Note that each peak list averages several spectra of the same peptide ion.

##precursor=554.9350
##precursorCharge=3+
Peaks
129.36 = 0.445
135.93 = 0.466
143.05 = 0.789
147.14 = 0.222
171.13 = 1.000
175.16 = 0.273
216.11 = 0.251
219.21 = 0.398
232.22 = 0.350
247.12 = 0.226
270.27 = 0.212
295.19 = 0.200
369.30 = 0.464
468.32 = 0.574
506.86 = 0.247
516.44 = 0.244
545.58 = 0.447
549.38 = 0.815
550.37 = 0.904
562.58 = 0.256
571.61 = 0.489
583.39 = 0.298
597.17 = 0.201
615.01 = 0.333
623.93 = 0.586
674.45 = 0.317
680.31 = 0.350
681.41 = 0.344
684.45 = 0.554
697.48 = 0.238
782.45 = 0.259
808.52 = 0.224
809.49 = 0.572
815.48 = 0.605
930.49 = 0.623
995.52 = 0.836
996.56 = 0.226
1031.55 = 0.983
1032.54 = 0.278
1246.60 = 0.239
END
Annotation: 171.13 b2 | 175.16 y1 | 232.22 y2 | 270.27 b3 | 369.30 y3 | 468.32 y4 | 516.44 y9²⁺ | 549.38 parent-H2O³⁺ | 583.39 y5 | 623.93 y11²⁺ | 684.45 y6 | 697.48 y12²⁺ | 782.45 y14²⁺ | 815.48 y7 | 930.49 y8 | 1031.55 y9 | 1032.54 y9+i | 1246.60 y11
Hits:
- VAVFSQTDMTDVHGR 99%
Molecular formula: C70H111N21O24S | Monoisotopic mass: 1661.7832 Da | Share of listed intensity explained: 50% | Backbone bonds with an ion: 13 of 14

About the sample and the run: The sample was sourced from Zea mays. The method of fragmentation was HCD. Fragment tolerance: 0.5 m/z.